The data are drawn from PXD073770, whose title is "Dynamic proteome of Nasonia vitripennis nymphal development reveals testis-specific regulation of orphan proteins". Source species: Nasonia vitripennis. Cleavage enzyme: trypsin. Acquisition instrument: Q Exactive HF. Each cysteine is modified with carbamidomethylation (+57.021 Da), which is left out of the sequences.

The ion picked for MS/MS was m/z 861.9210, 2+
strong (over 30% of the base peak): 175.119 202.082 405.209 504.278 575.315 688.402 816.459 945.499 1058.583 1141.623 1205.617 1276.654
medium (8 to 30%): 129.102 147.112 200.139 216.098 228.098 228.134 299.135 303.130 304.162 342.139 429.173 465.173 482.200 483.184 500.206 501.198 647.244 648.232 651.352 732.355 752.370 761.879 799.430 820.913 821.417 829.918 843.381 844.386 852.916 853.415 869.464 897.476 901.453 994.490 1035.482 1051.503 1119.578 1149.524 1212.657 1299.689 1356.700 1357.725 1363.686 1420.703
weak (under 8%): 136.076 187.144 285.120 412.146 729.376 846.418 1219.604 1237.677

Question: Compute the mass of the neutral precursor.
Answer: The calculation (m/z − 1.00728) × 2 returns 1721.827 Da.

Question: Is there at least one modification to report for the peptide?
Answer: Yes - oxidation on M7.

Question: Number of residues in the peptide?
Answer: Number of residues: 16.

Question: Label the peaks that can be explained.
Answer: 175.119 = y1, 304.162 = y2, 405.209 = y3, 504.278 = y4, 575.315 = y5, 688.402 = y6, 816.459 = y7, 945.499 = y8, 1058.583 = y9, 1205.617 = y10, 1276.654 = y11, 1363.686 = y12, 1420.703 = y13, 202.082 = b2, 303.130 = b3, 799.430 = y7-NH3, 1141.623 = y10-CH4SO, 1212.657 = y11-CH4SO, 1299.689 = y12-CH4SO, 752.370 = y14-H2O^2+, 285.120 = b3-H2O, 342.139 = b4-H2O, 429.173 = b5-H2O, 500.206 = b6-H2O, 501.198 = b6-NH3, 647.244 = b7-H2O, 648.232 = b7-NH3, 843.381 = b9-CH4SO, 829.918 = parent-CH4SO^2+, 852.916 = parent-H2O^2+, 216.098 = int NT

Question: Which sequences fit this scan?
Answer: SNTGSAM(ox)LEQLAVTER (0.99)

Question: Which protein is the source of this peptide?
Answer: ATP-grasp domain-containing protein (A0A7M7QMB8), residues 301 to 316.